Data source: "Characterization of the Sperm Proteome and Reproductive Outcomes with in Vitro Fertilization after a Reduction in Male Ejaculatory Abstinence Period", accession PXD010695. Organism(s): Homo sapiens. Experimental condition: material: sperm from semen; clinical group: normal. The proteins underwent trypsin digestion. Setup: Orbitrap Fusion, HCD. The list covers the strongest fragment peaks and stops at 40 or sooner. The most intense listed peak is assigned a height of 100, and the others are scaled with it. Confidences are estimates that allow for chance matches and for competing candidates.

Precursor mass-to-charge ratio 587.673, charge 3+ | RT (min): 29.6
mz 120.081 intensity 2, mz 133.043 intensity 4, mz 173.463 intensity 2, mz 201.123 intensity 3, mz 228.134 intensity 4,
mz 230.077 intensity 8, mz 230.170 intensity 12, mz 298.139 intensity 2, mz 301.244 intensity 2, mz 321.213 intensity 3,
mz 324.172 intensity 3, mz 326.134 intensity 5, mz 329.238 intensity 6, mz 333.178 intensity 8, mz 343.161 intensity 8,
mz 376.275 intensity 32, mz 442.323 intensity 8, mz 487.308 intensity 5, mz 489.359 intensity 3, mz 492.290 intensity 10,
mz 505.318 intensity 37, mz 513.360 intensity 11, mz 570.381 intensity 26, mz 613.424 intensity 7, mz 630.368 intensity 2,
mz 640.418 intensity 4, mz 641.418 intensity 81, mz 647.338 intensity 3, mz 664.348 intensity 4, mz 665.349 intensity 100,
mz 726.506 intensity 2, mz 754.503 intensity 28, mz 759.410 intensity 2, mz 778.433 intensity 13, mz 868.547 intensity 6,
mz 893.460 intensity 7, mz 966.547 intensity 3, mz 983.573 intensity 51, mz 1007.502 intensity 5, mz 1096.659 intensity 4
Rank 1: [+229.1629]-VLAGALNDIC[+57.0215]EK[+229.1629]
Assignment confidence: secure
Modified residues: a TMT 6/10/11-plex tag on the N-terminus, carbamidomethylation on C10 and a TMT 6/10/11-plex tag on K12
Calculated mass: 1759.9908 Da
Share of listed intensity explained: 92%
Bond coverage: 11 of 11
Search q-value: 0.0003
Protein match: Dynein axonemal heavy chain 7 (DNAH7, Q8WXX0)
Protein positions: 1621-1632
Organism: Homo sapiens
Order not fixed by the main ion series: none
Labelled peaks: {"376.275": "y1+", "505.318": "y2+", "665.349": "y3+", "333.178": "y3++", "778.433": "y4+", "893.460": "y5+", "1007.502": "y6+", "329.238": "b1+", "442.323": "b2+", "513.360": "b3+", "570.381": "b4+", "641.418": "b5+", "754.503": "b6+", "868.547": "b7+", "983.573": "b8+", "1096.659": "b9+", "487.308": "y2-H2O+", "647.338": "y3-H2O+", "324.172": "y3-H2O++", "966.547": "b8-NH3+", "301.244": "a1+", "613.424": "a5+", "726.506": "a6+", "228.134": "internal LN", "230.077": "internal ND", "343.161": "internal LND", "133.043": "Imm-C(cam)", "230.170": "whole tag"}